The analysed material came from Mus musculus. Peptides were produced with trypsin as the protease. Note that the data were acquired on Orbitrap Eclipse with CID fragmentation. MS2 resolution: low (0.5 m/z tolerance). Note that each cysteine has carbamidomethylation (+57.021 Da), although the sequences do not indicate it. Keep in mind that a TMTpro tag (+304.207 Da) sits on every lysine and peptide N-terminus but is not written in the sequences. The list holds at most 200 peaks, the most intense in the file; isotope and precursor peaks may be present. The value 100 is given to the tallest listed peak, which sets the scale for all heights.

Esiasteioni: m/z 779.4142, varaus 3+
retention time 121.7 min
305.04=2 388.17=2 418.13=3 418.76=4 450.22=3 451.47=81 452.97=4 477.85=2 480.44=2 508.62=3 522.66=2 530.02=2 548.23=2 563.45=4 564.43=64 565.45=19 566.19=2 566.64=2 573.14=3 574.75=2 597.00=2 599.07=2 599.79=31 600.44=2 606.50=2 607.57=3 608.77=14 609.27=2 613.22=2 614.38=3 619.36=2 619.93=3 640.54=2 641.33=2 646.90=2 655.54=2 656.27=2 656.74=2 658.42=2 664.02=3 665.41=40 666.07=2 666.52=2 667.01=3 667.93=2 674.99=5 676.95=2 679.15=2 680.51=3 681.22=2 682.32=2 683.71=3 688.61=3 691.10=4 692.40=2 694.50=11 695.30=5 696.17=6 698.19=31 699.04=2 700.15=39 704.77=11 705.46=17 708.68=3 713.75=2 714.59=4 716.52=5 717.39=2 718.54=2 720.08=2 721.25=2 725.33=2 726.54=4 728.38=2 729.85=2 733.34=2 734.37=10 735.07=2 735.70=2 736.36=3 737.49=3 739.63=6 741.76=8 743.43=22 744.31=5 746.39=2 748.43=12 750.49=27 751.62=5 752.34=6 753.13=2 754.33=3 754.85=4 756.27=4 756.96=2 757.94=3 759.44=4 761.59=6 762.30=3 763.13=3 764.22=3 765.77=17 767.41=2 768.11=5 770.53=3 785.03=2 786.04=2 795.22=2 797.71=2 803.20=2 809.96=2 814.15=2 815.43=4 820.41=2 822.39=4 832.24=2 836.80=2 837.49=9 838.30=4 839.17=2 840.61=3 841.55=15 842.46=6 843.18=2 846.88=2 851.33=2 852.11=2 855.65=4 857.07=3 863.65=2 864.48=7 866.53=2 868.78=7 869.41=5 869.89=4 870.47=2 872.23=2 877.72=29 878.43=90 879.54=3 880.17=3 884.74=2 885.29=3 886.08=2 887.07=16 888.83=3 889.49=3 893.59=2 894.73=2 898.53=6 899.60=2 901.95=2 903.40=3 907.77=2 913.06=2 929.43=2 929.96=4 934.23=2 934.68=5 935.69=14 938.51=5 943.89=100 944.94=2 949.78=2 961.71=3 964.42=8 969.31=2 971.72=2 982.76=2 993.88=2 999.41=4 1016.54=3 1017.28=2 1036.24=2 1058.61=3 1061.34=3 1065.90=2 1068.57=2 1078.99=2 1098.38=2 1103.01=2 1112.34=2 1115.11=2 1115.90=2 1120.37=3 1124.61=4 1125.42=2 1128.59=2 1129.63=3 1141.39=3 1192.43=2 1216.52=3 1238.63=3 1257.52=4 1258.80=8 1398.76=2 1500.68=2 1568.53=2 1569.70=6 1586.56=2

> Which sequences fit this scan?
  FLEFGPENCTSWIK (prob. 0.99)

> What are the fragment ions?
y1	451.47
y2	564.43
b3	694.50
b3 M+1	695.30
b9++	700.15
y10++	748.43
y3 or b10++	750.49
y4	837.49
y4 M+1	838.30
b4	841.55
b4 M+1	842.46
y12-H2O++	877.72
b5	898.53
b5 M+1	899.60
b13++	943.89
b7	1124.61
b7 M+1	1125.42
b8	1238.63
b9	1398.76

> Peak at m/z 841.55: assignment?
m/z 841.55: b4, the first 4 residues (FLEF), charge 1+.